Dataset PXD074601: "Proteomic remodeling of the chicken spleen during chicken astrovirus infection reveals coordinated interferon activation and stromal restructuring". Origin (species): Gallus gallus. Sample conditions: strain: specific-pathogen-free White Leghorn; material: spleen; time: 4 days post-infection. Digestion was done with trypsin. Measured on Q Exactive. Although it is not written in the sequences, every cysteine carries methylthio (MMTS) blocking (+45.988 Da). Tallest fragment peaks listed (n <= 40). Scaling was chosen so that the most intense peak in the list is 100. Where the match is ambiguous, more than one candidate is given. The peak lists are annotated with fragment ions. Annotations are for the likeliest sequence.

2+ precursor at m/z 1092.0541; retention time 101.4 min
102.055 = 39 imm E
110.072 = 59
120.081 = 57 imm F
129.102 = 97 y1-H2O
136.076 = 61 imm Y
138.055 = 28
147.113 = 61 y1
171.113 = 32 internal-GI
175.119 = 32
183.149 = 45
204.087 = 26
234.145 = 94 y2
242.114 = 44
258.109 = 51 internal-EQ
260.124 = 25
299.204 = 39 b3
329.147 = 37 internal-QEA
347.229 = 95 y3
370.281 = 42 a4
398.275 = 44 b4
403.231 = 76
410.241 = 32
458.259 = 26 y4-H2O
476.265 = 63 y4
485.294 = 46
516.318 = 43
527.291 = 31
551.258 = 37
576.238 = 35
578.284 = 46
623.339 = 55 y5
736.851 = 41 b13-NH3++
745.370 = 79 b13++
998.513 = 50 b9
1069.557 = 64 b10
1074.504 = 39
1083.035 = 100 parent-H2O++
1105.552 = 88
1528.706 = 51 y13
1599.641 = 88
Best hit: KGIVEQSQQAYQEAFEISK
Match probability: 0.99
Alternative assignments: none close
PTMs: none; Molecular formula: C96H151N25O33; Matched intensity: 61%; From protein: 14-3-3 protein zeta (YWHAZ, Q5ZKC9); Taxon: Gallus gallus; Neutral mass: 2182.094 Da